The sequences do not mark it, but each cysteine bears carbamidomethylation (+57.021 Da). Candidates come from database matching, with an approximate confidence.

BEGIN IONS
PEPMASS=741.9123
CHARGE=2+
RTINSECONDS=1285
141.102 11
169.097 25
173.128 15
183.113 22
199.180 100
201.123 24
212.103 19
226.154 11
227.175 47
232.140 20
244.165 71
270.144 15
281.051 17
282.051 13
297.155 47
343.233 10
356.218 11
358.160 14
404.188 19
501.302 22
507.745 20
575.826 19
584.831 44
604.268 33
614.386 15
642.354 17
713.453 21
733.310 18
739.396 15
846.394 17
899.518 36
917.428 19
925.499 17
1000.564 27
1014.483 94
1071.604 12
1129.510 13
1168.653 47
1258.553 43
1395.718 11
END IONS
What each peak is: 141.10 (PA-CO internal), 169.10 (PA internal), 173.13 (a2), 183.11 (b2-H2O), 201.12 (b2), 212.10 (NP internal), 226.15 (y2-H2O), 244.17 (y2), 270.14 (PAT internal), 297.16 (b3-H2O), 343.23 (y3), 501.30 (y5), 575.83 (y12-H2O++), 584.83 (y12++), 614.39 (y6), 713.45 (y7), 899.52 (y9), 1000.56 (y10), 1071.60 (y11), 1168.65 (y12)
Hits:
1. VTNPATGEVIGTVPK, 50%
2. VTNPATGEVLGTVPK, 50%
Probably co-isolated: LIEDPALEAEGDGR (2+, m/z 742.87): 227.18 (b2), 232.14 (y2), 356.22 (b3), 404.19 (y4), 604.27 (y6), 733.31 (y7), 846.39 (y8), 917.43 (y9), 1014.48 (y10), 1129.51 (y11), 1258.55 (y12)

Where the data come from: Recorded for this sample: material: biological traces on historical clothing; extract: SDS-PAGE single band, trypsin digest. Digest: trypsin. Recorded on Orbitrap Astral.